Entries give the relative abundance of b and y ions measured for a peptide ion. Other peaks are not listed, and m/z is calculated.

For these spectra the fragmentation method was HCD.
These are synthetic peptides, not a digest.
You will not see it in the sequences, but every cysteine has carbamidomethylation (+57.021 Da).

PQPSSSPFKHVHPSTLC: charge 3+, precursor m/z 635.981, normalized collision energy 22
179.05 96 y1
226.12 400 b2
292.13 22 y2
393.18 18 y3
475.73 23 y8^2
577.27 92 y5
596.81 16 b11^2
665.34 54 b12^2
705.35 11 y12^2
714.32 27 y6
792.39 11 y14^2
807.90 18 b15^2
840.91 999 y15^2
864.45 77 b16^2
904.94 12 y16^2
950.45 26 y8

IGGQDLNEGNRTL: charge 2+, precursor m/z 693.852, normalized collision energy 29
132.10 26 y1
171.11 275 b2
228.13 120 b3
233.15 140 y2
356.19 256 b4
389.25 184 y3
402.20 8 y7^2
458.75 8 y8^2
471.22 448 b5
503.29 144 y4
516.26 7 y9^2
560.32 893 y5
577.78 102 b11^2
580.29 64 y10^2
584.30 84 b6
608.80 85 y11^2
628.30 150 b12^2
637.31 153 y12^2
689.36 532 y6
698.35 44 b7
803.40 999 y7
827.39 45 b8
884.41 6 b9
916.48 396 y8
998.45 9 b10
1031.51 577 y9
1154.55 25 b11
1159.57 39 y10
1216.59 141 y11
1255.60 16 b12
1273.61 436 y12

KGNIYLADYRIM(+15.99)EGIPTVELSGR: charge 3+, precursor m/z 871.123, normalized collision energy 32
175.12 278 y1
186.12 92 b2
300.17 165 b3
413.25 251 b4
429.74 109 y8^2
432.26 129 y4
561.30 84 y5
576.31 667 b5
597.82 62 b10^2
660.37 157 y6
689.40 127 b6
761.42 113 y7
787.42 78 y14^2
858.47 534 y8
868.95 999 y15^2
875.46 412 b8
877.45 206 b15^2
926.47 96 y16^2
961.99 285 y17^2
1018.53 300 y18^2
1100.06 523 y19^2
1156.60 84 y20^2
1242.13 179 y22^2

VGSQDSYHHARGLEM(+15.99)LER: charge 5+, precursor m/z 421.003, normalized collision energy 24
157.10 233 b2
175.12 227 y1
209.13 49 y3^2
244.13 30 b3
282.64 49 y4^2
304.16 892 y2
372.19 115 b4
409.88 94 y10^3
417.25 868 y3
455.57 138 y11^3
470.23 129 b13^3
509.92 220 y12^3
513.24 999 b14^3
538.93 374 y13^3
545.79 100 y9^2
562.25 393 b15^3
564.28 41 y4
577.27 679 y14^3
619.96 308 y15^3